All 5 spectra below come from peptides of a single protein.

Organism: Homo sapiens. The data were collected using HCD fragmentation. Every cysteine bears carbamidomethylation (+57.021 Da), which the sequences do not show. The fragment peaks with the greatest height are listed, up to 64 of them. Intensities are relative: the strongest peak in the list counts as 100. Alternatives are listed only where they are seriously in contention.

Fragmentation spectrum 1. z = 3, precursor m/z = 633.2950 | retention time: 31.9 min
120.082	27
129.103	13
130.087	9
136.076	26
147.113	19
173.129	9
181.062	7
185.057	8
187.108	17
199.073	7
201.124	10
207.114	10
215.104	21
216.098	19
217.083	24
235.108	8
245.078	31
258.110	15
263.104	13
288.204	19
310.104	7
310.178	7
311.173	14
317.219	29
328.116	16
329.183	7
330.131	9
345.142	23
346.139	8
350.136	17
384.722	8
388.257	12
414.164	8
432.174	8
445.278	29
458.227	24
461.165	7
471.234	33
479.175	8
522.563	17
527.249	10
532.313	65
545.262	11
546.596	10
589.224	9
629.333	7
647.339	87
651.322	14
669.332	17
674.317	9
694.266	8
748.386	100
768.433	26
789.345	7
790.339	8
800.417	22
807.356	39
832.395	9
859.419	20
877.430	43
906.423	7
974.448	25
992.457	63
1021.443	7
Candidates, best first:
1. ISQESFDVDETDSGAGLK	very high, 99%
Peak assignments:
120.082	27	imm(F)
129.103	13	y1-H2O
130.087	9	y1-NH3
136.076	26	?
147.113	19	y1
173.129	9	a2
181.062	7	?
185.057	8	?
187.108	17	internal DV-CO
199.073	7	internal ES-H2O
201.124	10	b2
207.114	10	internal SF-CO
215.104	21	internal DV
216.098	19	internal SQ
217.083	24	internal ES
235.108	8	internal SF
245.078	31	internal DE
258.110	15	internal QE
263.104	13	internal FD
288.204	19	?
310.104	7	?
310.178	7	?
311.173	14	b3-H2O
317.219	29	y3
328.116	16	?
329.183	7	b3
330.131	9	internal DVD
345.142	23	internal SQE
346.139	8	?
350.136	17	internal SFD
384.722	8	?
388.257	12	y4
414.164	8	?
432.174	8	internal SQES
445.278	29	y5
458.227	24	b4
461.165	7	?
471.234	33	?
479.175	8	?
522.563	17	?
527.249	10	b5-H2O
532.313	65	y6
545.262	11	b5
546.596	10	?
589.224	9	?
629.333	7	y7-H2O
647.339	87	y7
651.322	14	?
669.332	17	?
674.317	9	b6-H2O
694.266	8	?
748.386	100	y8
768.433	26	?
789.345	7	b7-H2O
790.339	8	?
800.417	22	?
807.356	39	b7
832.395	9	?
859.419	20	y9-H2O
877.430	43	y9
906.423	7	b8
974.448	25	y10-H2O
992.457	63	y10
1021.443	7	b9

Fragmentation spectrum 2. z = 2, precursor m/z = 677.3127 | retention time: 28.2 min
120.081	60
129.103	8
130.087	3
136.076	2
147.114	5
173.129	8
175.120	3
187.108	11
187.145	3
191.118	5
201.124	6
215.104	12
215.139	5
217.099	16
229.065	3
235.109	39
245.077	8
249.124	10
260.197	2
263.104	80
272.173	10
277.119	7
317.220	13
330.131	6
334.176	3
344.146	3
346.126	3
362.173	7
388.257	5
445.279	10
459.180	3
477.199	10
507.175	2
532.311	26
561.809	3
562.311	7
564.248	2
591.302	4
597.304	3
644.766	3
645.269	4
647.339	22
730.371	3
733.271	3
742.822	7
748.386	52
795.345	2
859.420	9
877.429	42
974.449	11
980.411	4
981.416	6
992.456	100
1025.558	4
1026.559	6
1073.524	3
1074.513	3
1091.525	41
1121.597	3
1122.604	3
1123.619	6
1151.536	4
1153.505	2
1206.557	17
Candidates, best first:
1. FDVDETDSGAGLK	very high, 99%
Peak assignments:
120.081	60	imm(F)
129.103	8	y1-H2O
130.087	3	y1-NH3
136.076	2	?
147.114	5	y1
173.129	8	?
175.120	3	?
187.108	11	internal DV-CO
187.145	3	?
191.118	5	?
201.124	6	?
215.104	12	internal DV
215.139	5	?
217.099	16	?
229.065	3	?
235.109	39	a2
245.077	8	internal DE
249.124	10	?
260.197	2	y2
263.104	80	b2
272.173	10	?
277.119	7	?
317.220	13	y3
330.131	6	internal DVD
334.176	3	a3
344.146	3	internal VDE
346.126	3	internal DET
362.173	7	b3
388.257	5	y4
445.279	10	y5
459.180	3	?
477.199	10	b4
507.175	2	?
532.311	26	y6
561.809	3	?
562.311	7	?
564.248	2	?
591.302	4	?
597.304	3	?
644.766	3	?
645.269	4	?
647.339	22	y7
730.371	3	y8-H2O
733.271	3	?
742.822	7	?
748.386	52	y8
795.345	2	?
859.420	9	y9-H2O
877.429	42	y9
974.449	11	y10-H2O
980.411	4	?
981.416	6	?
992.456	100	y10
1025.558	4	?
1026.559	6	?
1073.524	3	y11-H2O
1074.513	3	?
1091.525	41	y11
1121.597	3	?
1122.604	3	?
1123.619	6	?
1151.536	4	?
1153.505	2	?
1206.557	17	y12

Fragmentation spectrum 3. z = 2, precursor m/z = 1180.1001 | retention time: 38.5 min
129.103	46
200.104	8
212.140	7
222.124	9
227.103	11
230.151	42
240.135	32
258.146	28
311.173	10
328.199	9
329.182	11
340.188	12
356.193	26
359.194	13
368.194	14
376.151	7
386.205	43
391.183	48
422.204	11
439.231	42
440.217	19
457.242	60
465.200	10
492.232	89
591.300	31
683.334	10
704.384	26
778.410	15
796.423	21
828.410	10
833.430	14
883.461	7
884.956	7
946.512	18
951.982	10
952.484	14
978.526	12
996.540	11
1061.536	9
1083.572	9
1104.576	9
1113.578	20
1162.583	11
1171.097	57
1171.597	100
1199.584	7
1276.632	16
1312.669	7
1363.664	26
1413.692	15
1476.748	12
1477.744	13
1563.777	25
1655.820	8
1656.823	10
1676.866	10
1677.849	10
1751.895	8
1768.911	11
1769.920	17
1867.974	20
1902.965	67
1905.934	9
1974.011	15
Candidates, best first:
1. EKQAPELSLSSQDLELVTKED	very high, 99%
Peak assignments:
129.103	46	?
200.104	8	internal QA
212.140	7	?
222.124	9	?
227.103	11	internal PE
230.151	42	a2
240.135	32	b2-H2O
258.146	28	b2
311.173	10	?
328.199	9	internal KQA
329.182	11	?
340.188	12	internal PEL
356.193	26	?
359.194	13	internal TKE
368.194	14	b3-H2O
376.151	7	?
386.205	43	b3
391.183	48	y3
422.204	11	?
439.231	42	b4-H2O
440.217	19	b4-NH3
457.242	60	b4
465.200	10	?
492.232	89	y4
591.300	31	y5
683.334	10	b6
704.384	26	y6
778.410	15	b7-H2O
796.423	21	b7
828.410	10	b15++
833.430	14	y7
883.461	7	b8
884.956	7	b16++
946.512	18	y8
951.982	10	y17++
952.484	14	y17++ isotope
978.526	12	b9-H2O
996.540	11	b9
1061.536	9	y9
1083.572	9	b10
1104.576	9	b20-H2O++
1113.578	20	b20++
1162.583	11	?
1171.097	57	precursor-H2O++
1171.597	100	precursor-NH3++
1199.584	7	?
1276.632	16	y11
1312.669	7	?
1363.664	26	y12
1413.692	15	b13
1476.748	12	y13
1477.744	13	y13 isotope
1563.777	25	y14
1655.820	8	b15
1656.823	10	b15 isotope
1676.866	10	y15
1677.849	10	?
1751.895	8	?
1768.911	11	b16
1769.920	17	b16 isotope
1867.974	20	b17
1902.965	67	y17
1905.934	9	?
1974.011	15	y18

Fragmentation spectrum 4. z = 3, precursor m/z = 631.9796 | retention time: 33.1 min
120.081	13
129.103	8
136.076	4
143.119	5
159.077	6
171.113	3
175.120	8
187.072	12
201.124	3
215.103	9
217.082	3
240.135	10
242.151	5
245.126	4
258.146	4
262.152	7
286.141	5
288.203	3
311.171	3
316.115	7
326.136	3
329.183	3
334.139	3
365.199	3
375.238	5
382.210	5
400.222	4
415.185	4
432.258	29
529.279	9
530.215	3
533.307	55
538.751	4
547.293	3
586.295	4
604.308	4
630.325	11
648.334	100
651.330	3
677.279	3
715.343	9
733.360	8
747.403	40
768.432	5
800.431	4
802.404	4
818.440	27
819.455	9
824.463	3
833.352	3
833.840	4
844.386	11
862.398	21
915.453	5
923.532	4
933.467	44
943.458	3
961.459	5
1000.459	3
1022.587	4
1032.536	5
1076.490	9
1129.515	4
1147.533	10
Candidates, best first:
1. [Acetyl]-SKAAFGEEVDAVDTGISR	very high, 99%
Peak assignments:
120.081	13	imm(F)
129.103	8	?
136.076	4	?
143.119	5	internal AV-CO
159.077	6	internal TG
171.113	3	internal AV
175.120	8	y1
187.072	12	internal GE
201.124	3	internal IS
215.103	9	internal VD
217.082	3	internal DT
240.135	10	b2-H2O
242.151	5	?
245.126	4	y2-NH3
258.146	4	b2
262.152	7	y2
286.141	5	internal VDA
288.203	3	?
311.171	3	b3-H2O
316.115	7	internal GEE
326.136	3	?
329.183	3	b3
334.139	3	internal FGE
365.199	3	y7-H2O++
375.238	5	y3
382.210	5	b4-H2O
400.222	4	b4
415.185	4	internal GEEV
432.258	29	y4
529.279	9	b5-H2O
530.215	3	?
533.307	55	y5
538.751	4	b10++
547.293	3	b5
586.295	4	?
604.308	4	b6
630.325	11	y6-H2O
648.334	100	y6
651.330	3	?
677.279	3	?
715.343	9	b7-H2O
733.360	8	b7
747.403	40	y7
768.432	5	?
800.431	4	y8-H2O
802.404	4	?
818.440	27	y8
819.455	9	?
824.463	3	?
833.352	3	?
833.840	4	?
844.386	11	b8-H2O
862.398	21	b8
915.453	5	y9-H2O
923.532	4	?
933.467	44	y9
943.458	3	b9-H2O
961.459	5	b9
1000.459	3	?
1022.587	4	?
1032.536	5	y10
1076.490	9	b10
1129.515	4	b11-H2O
1147.533	10	b11

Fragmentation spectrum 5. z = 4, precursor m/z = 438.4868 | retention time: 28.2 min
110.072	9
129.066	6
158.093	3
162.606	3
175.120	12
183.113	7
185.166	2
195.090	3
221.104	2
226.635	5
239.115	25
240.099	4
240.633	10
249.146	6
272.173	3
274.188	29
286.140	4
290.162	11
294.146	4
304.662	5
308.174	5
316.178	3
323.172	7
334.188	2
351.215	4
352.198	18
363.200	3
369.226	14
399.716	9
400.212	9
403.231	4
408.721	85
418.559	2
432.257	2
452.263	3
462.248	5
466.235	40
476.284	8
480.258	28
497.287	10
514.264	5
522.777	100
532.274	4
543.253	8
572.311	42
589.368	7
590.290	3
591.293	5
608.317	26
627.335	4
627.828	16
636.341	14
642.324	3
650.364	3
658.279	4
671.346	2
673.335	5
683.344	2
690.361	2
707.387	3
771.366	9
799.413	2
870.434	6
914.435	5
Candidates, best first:
1. HTLQQVLDQREEVR	very high, 99%
Peak assignments:
110.072	9	imm(H)
129.066	6	?
158.093	3	y1-NH3
162.606	3	?
175.120	12	y1
183.113	7	?
185.166	2	?
195.090	3	?
221.104	2	b2-H2O
226.635	5	?
239.115	25	b2
240.099	4	?
240.633	10	b4++
249.146	6	?
272.173	3	?
274.188	29	y2
286.140	4	?
290.162	11	?
294.146	4	?
304.662	5	b5++
308.174	5	?
316.178	3	?
323.172	7	?
334.188	2	b3-H2O
351.215	4	?
352.198	18	b3
363.200	3	?
369.226	14	?
399.716	9	y6-H2O++
400.212	9	y6-NH3++
403.231	4	y3
408.721	85	y6++
418.559	2	?
432.257	2	?
452.263	3	a4
462.248	5	b4-H2O
466.235	40	y7++
476.284	8	?
480.258	28	b4
497.287	10	?
514.264	5	y4-H2O
522.777	100	y8++
532.274	4	y4
543.253	8	internal QREE
572.311	42	y9++
589.368	7	?
590.290	3	?
591.293	5	b5-NH3
608.317	26	b5
627.335	4	y10-H2O++
627.828	16	y10-NH3++
636.341	14	y10++
642.324	3	?
650.364	3	?
658.279	4	?
671.346	2	y5-NH3
673.335	5	?
683.344	2	?
690.361	2	b6-NH3
707.387	3	b6
771.366	9	?
799.413	2	y6-NH3
870.434	6	?
914.435	5	y7-NH3

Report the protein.
DNA fragmentation factor subunit alpha (DFFA, O00273).

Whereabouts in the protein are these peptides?
ISQESFDVDETDSGAGLK (106-123), FDVDETDSGAGLK (111-123), HTLQQVLDQREEVR (173-186), SKAAFGEEVDAVDTGISR (212-229), EKQAPELSLSSQDLELVTKED (247-267).

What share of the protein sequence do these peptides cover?
Of 331 residues, they cover 71 (21%).